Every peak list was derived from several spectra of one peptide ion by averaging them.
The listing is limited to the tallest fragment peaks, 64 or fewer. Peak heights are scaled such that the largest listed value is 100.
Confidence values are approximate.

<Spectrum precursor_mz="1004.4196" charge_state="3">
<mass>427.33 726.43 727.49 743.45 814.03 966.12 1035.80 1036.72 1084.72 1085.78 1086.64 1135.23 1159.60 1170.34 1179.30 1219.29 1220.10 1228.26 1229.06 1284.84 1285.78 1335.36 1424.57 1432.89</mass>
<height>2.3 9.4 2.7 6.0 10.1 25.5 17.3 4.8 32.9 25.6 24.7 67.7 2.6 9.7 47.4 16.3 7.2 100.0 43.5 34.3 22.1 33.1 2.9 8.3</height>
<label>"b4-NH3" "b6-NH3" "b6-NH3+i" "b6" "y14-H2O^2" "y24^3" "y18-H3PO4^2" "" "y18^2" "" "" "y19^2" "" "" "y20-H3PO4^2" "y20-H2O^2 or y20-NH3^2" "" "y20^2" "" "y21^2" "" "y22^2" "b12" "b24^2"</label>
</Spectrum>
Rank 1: DNLTLWTS[Phospho]DLQGDQTEEKS[Phospho]KDEGLE
Conf.: very weak, 35%
Not ruled out: DNLTLWTSDLQGDQT[Phospho]EEKS[Phospho]KDEGLE [very weak, 25%]; DNLTLWTS[Phospho]DLQGDQT[Phospho]EEKSKDEGLE [very weak, 20%]
Too few site-determining ions to place the modification firmly.

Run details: Sampled organism(s): Plasmodium falciparum. Spectra were acquired by CID fragmentation. Fragments were measured at unit resolution, so match them within 0.5 m/z.